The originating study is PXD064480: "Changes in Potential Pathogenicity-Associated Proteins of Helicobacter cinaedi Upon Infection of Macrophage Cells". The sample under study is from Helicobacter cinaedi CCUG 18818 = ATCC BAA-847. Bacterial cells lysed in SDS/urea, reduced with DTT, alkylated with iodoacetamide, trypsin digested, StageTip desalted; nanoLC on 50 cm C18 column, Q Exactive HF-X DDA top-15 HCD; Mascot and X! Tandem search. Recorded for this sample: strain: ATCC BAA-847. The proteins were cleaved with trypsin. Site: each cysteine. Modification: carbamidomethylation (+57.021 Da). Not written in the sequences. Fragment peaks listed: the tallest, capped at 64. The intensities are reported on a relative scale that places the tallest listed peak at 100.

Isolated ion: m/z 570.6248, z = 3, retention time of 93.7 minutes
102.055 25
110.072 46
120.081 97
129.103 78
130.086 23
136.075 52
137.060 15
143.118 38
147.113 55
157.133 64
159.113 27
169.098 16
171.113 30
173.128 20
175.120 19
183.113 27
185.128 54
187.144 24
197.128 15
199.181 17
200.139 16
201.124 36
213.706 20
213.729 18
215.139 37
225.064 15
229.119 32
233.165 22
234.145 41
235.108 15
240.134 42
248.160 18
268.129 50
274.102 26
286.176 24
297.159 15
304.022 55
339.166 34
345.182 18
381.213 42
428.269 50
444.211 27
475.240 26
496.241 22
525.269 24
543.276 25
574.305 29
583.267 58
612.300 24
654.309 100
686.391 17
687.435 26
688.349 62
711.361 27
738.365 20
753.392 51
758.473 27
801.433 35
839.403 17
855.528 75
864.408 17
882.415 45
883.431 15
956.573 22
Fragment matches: immonium E (102.055), immonium F (120.081), y1-H2O (129.103), y1-NH3 (130.086), a2 (143.118), y1 (147.113), b2 (171.113), y2 (234.145), b3-H2O (240.134), internal SEG (274.102), internal VVS (286.176), y3 (381.213), b5 (444.211), y4 (496.241), b6-H2O (525.269), b6 (543.276), y5 (583.267), y6 (654.309), b8-H2O (711.361), y8-H2O (864.408), y8 (882.415)
Call: VASEGVVSVEVASDFSK
P(correct): 99%
Chemical formula: C74H120N18O28; Calculated mass: 1708.8519 Da; Bonds covered: 10 of 16; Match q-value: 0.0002; Protein's organism: Helicobacter cinaedi; Stretches of unproven order: V1-A2, S3-G5, V7-V9, E10-V11